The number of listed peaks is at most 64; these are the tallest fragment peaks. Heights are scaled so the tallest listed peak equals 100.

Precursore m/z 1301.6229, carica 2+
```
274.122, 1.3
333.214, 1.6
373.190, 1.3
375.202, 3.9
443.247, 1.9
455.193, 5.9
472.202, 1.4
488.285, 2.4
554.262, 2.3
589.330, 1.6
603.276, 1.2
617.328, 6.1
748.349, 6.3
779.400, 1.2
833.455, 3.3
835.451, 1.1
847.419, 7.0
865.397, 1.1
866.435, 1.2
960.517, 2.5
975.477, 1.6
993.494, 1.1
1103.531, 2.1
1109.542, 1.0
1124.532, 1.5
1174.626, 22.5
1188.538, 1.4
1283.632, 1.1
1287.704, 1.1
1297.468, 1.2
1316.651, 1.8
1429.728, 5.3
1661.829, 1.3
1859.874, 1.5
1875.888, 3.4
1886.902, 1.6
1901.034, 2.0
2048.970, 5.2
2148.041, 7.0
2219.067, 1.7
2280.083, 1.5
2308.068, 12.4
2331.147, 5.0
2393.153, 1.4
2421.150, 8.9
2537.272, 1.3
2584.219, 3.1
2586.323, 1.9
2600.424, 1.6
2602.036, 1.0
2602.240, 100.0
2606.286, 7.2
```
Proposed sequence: NFLIEPFVPHSQAEEFYVC(cam)IY (fairly high, 90%)
Modified residues: carbamidomethylation on C19; Molecular formula: C124H172N26O34S; Calculated mass: 2601.2250 Da; Explained intensity: 61%; Bond coverage: 8 of 20; Precursor neutral mass: 2601.231 Da
Peaks accounted for: {"2602.24": "precursor", "2308.07": "b19", "2421.15": "b20", "2148.04": "b18", "617.33": "b5", "455.19": "y3", "2048.97": "b17", "375.20": "b3", "960.52": "b8", "488.29": "b4", "554.26": "y4", "589.33": "a5", "2280.08": "a19", "2393.15": "a20", "373.19": "internal-VC(cam)I"}

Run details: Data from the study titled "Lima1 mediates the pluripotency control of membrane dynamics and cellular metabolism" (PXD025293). The sample was prepared from Mus musculus. Sample details: treatment: proximity-dependent biotinylation of Lima1 interactors; extract: anti-biotin antibody enrichment of biotinylated peptides. Protein digestion was performed with trypsin. Run on timsTOF Pro. The software merged each recognised isotope cluster into one peak at charge 1.